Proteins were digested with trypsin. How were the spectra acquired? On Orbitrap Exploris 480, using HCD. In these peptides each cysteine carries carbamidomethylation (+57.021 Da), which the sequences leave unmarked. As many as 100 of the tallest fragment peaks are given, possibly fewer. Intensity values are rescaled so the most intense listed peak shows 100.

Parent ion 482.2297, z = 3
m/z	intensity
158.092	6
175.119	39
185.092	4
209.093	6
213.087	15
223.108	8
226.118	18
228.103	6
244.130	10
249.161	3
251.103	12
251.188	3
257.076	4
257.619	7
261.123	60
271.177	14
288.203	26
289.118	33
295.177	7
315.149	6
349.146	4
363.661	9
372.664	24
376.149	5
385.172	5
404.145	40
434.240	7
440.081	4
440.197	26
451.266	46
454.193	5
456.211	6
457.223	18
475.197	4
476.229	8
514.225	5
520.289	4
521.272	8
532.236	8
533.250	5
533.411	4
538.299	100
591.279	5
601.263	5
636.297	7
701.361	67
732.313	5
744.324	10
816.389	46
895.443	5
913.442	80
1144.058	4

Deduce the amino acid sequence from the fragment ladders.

The precursor sits at m/z 482.2297 with charge 3+, so the neutral mass is 1443.667 Da.

y ions, from the C-terminus, starting at water plus a proton (19.018):
y1 175.119: +156.101 = R
y2 288.203: +113.084 = L/I
y3 451.266: +163.063 = Y
y4 538.299: +87.033 = S
y5 701.361: +163.062 = Y
y6 816.389: +115.028 = D
y7 913.442: +97.053 = P
Interval from the last y ion to the full peptide (MH+): 531.23 = residues left unassigned

b series, reading in from the N-terminus, initial value a proton (1.007):
b2 289.118: +288.111 = possibly C(+57.02) + K (order not shown)
b3 404.145: +115.027 = D
b4 532.236: +128.091 = K
b6 744.324: +212.088 = possibly D + P (order not shown)

Together the steps give (288.111 Da)DKPDYSYLR, with each open stretch written as its mass. Any L could be I.

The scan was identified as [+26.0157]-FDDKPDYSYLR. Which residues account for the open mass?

288.111: [+26.0157]-FD, 288.111 by calculation
Calculated mass 1443.667 Da; observed 1443.667 Da.

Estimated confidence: 90%
Ion assignments: 158.092 [y1-NH3], 175.119 [y1], 185.092 [int(PD-CO)], 213.087 [int(PD)], 223.108 [int(YS-CO)], 244.130 [int(DK)], 251.103 [int(YS)], 257.619 [b4-H2O 2+], 261.123 [a2], 271.177 [y2-NH3], 288.203 [y2], 289.118 [b2], 315.149 [b5 2+], 363.661 [b6-H2O 2+], 372.664 [b6 2+], 376.149 [a3], 404.145 [b3], 434.240 [y3-NH3], 451.266 [y3], 454.193 [b7 2+], 456.211 [int(DDKP)], 457.223 [y7 2+], 476.229 [precursor-H2O 3+], 514.225 [b4-H2O], 520.289 [y4-H2O], 521.272 [y8 2+], 532.236 [b4], 538.299 [y4], 636.297 [y10 2+], 701.361 [y5], 744.324 [b6], 816.389 [y6], 913.442 [y7]